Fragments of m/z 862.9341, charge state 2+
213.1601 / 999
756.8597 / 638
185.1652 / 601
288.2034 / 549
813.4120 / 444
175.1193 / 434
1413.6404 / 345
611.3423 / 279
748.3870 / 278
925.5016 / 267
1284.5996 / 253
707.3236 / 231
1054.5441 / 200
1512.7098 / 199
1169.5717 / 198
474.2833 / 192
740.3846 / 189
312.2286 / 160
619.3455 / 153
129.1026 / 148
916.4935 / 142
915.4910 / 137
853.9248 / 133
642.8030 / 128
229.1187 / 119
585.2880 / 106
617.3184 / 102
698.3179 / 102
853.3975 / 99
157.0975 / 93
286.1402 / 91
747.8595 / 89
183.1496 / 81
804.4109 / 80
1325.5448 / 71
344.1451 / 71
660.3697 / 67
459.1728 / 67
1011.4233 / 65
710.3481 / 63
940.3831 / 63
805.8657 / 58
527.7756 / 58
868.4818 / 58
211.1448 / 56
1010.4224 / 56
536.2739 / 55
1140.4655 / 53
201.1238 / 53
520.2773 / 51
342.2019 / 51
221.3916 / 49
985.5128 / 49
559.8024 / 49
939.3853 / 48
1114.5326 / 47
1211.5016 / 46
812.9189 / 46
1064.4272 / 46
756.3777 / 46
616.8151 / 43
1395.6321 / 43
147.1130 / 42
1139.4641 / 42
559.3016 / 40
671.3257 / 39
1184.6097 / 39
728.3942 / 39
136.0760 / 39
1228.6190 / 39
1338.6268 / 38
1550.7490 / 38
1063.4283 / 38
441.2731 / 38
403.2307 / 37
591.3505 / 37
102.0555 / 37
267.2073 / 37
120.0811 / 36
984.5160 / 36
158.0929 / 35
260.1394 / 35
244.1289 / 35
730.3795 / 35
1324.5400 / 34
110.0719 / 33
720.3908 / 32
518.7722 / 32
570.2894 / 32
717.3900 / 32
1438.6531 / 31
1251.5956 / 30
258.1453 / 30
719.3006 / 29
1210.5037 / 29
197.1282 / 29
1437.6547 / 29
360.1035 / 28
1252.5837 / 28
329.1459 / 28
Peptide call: VLVEDDEGKEHWIR (prob. 99%)
Precursor error: +0.4 ppm; Intensity explained: 65%; Backbone bonds with an ion: 12 of 13; Organism: Homo sapiens; Precursor neutral mass: 1723.854 Da; Order not fixed by the main ion series: V1-L2
Assigned peaks:
ion	m/z
b2	213.16
y12++	756.86
a2	185.17
y2	288.20
y1	175.12
y11	1413.64
y4	611.34
y7	925.50
y10	1284.60
y11++	707.32
y8	1054.54
y12	1512.71
y9	1169.57
y3	474.28
y5	740.38
b3	312.23
parent-H2O++	853.92
y10++	642.80
internal VE	229.12
y9++	585.29
y11-H2O++	698.32
y12-H2O++	747.86
internal VED	344.15
internal VEDD	459.17
y8++	527.78
y6	868.48
internal VE-CO	201.12
internal LVE	342.20
b10	1114.53
y11-H2O	1395.63
b6	671.33
b13	1550.75
b4	441.27
Imm-E	102.06
y1-NH3	158.09
Imm-H	110.07
y8-H2O++	518.77
b12 iso1	1438.65
b11	1251.60
internal KE	258.15
b12	1437.65
internal EDD	360.10

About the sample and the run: The sample originates from Homo sapiens. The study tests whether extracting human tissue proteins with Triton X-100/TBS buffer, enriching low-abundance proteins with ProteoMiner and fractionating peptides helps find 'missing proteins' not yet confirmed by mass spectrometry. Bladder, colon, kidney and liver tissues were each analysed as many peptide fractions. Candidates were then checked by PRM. Experimental condition: material: kidney tissue; method: LC-MS/MS, Q Exactive HF. Proteins were proteolysed with trypsin. Fragmented using HCD.